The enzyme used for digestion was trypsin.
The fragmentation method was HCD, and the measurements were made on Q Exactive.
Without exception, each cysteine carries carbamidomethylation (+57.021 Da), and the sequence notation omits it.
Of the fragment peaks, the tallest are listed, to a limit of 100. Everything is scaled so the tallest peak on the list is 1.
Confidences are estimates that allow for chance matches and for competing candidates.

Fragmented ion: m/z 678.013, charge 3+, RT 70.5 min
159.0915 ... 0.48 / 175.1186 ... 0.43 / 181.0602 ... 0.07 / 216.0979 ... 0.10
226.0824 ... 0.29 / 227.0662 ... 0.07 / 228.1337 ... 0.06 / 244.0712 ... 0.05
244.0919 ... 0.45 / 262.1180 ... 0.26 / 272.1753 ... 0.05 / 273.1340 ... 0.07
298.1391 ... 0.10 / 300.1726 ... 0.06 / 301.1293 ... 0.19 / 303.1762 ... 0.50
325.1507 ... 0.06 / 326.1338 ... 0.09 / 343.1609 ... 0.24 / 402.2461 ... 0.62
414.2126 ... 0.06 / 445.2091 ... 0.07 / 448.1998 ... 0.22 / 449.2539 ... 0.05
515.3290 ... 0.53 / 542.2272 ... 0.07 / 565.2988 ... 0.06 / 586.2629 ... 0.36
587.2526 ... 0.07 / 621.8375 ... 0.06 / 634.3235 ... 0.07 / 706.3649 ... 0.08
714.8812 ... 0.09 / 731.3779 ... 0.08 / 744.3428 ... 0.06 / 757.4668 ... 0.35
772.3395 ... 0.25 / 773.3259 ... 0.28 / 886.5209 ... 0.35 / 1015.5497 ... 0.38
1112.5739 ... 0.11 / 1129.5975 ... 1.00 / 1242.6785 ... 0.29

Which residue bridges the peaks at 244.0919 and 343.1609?
Observed 99.0690, residue mass 99.0684, matched to valine (V).

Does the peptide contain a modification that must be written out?
Yes, as follows: a diglycine remnant of ubiquitin on K11.

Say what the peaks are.
175.1186 y1 +R | 303.1762 y2 +Q | 402.2461 y3 +V | 515.3290 y4 +I | 757.4668 y5 +K(+114.04) | 1015.5497 y7 +EE | 1129.5975 y8 +N | 565.2988 y8^2 | 1242.6785 y9 +L | 621.8375 y9^2 | 714.8812 y10^2 +W | 244.0919 b2 +QD | 343.1609 b3 +V | 1112.5739 y8-17 | 706.3649 y10-17^2 | 226.0824 b2-18 | 227.0662 b2-17 | 325.1507 b3-18 | 326.1338 b3-17 | 586.2629 b5-18 | 772.3395 b6-18 | 773.3259 b6-17 | 216.0979 a2 | 228.1337 internal LN | 262.1180 internal FN | 272.1753 internal WL-28 | 273.1340 internal NW-28 | 300.1726 internal WL | 301.1293 internal NW | 414.2126 internal NWL | 448.1998 internal FNW | 159.0915 Imm-W

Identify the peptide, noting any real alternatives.
QDVFNWLNEEK(+114.04)IVQR 0.99

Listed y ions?
y1, y2, y3, y4, y5, y7, y8, y9 and y10.